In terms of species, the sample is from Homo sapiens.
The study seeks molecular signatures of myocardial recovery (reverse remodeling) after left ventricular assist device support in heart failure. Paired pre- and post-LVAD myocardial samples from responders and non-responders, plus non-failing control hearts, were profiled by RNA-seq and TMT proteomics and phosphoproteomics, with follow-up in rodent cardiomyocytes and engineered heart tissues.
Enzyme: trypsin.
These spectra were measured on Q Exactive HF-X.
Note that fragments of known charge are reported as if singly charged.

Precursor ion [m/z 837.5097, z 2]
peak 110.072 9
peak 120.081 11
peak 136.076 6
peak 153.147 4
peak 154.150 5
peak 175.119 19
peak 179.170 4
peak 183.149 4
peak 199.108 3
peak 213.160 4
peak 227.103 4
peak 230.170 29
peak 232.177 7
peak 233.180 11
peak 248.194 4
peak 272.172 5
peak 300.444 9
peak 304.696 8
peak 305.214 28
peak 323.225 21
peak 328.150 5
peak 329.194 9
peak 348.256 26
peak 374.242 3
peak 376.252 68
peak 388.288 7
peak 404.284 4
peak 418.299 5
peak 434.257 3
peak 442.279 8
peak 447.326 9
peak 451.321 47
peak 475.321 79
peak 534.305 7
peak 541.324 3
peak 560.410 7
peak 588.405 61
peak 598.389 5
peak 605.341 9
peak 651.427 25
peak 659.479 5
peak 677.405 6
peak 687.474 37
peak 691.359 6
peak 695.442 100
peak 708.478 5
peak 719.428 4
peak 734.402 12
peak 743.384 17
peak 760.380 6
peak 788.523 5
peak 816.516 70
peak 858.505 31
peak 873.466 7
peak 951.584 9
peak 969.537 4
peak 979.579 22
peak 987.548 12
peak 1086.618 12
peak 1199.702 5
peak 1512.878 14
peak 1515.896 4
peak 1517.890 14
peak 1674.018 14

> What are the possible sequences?
(+304.21)-AVIVQ(+0.98)YPFK(+304.21)
Conf.: 0.99

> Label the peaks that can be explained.
mz,ion
695.442,y3+
475.321,b2+
816.516,b5+
376.252,b1+
588.405,b3+
451.321,y1+
687.474,b4+
858.505,y4+
305.214,whole tag
348.256,a1+
979.579,b6+
1674.018,precursor+
987.548,y5+
1086.618,y6+
120.081,F immonium
951.584,a6+
447.326,a2+
560.410,a3+
136.076,Y immonium
598.389,y2+
788.523,a5+
659.479,a4+
1199.702,y7+
213.160,int. VI

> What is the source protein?
Titin (TTN, Q8WZ42), residues 25422 to 25430.

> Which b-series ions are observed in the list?
b1, b2, b3, b4, b5 and b6.

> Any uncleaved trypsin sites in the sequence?
No, none.

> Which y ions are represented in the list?
y1, y2, y3, y4, y5, y6 and y7.